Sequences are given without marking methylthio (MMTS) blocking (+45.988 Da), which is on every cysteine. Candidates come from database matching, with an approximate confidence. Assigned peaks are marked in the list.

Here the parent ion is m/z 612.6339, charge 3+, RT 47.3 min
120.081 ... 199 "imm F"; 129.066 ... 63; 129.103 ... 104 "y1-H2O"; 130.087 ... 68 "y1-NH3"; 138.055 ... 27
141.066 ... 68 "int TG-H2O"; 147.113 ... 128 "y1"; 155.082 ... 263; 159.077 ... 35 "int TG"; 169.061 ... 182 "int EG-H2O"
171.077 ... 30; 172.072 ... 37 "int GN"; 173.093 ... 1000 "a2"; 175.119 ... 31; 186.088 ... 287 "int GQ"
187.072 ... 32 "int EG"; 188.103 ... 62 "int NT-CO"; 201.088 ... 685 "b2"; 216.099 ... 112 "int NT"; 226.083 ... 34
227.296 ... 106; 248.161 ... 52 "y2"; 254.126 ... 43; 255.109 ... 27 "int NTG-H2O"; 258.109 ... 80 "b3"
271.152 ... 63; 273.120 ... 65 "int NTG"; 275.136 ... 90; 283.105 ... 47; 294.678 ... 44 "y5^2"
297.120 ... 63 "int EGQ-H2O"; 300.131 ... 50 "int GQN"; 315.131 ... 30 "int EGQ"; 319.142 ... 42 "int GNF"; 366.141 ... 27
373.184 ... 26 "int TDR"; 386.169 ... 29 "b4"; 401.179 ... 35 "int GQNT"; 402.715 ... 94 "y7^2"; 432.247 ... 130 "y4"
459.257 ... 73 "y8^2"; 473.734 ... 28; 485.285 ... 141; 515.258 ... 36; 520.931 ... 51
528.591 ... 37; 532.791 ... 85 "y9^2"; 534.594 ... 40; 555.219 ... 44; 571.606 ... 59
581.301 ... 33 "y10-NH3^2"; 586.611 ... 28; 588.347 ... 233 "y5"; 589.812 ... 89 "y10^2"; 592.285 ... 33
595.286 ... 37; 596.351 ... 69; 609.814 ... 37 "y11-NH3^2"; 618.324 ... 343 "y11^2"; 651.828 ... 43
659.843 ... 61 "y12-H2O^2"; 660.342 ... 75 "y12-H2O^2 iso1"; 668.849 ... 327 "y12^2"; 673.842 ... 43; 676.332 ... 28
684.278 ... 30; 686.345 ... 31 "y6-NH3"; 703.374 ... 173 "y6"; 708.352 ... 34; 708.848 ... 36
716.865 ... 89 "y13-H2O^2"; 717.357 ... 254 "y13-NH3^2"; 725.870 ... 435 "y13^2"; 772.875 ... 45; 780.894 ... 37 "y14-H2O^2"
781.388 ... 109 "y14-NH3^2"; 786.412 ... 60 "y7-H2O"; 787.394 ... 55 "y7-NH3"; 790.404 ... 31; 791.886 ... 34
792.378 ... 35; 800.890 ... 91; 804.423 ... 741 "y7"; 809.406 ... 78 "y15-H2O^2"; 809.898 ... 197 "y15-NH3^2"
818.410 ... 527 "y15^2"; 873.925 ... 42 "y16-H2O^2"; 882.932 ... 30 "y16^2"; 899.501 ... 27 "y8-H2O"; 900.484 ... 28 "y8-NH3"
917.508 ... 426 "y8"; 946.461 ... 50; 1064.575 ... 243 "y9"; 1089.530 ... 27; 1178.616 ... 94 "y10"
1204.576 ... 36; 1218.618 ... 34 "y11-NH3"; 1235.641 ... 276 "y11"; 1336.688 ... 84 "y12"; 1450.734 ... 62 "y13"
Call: AEGQNTGNFLTDRPSTK
Match confidence: probable, 85%
Other candidates: AEGQNTGNFITDRPSTK (unlikely, 15%)
These differ only by I and L, which have the same mass.
PTMs: none
Precursor mass error: -0.6 ppm
Intensity explained: 82%
Backbone bonds with an ion: 15 of 16
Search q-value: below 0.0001
Precursor neutral mass: 1834.880 Da

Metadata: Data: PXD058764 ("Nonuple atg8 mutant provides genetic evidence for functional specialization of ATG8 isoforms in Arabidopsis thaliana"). Taxon: Arabidopsis thaliana. The sample: strain: Col-0; material: seedlings, 7-day-old; extract: streptavidin pull-down of biotinylated proteins, on-bead trypsin digest. Proteins were cut into peptides with trypsin. How were the spectra acquired? On Orbitrap Exploris 480, using HCD.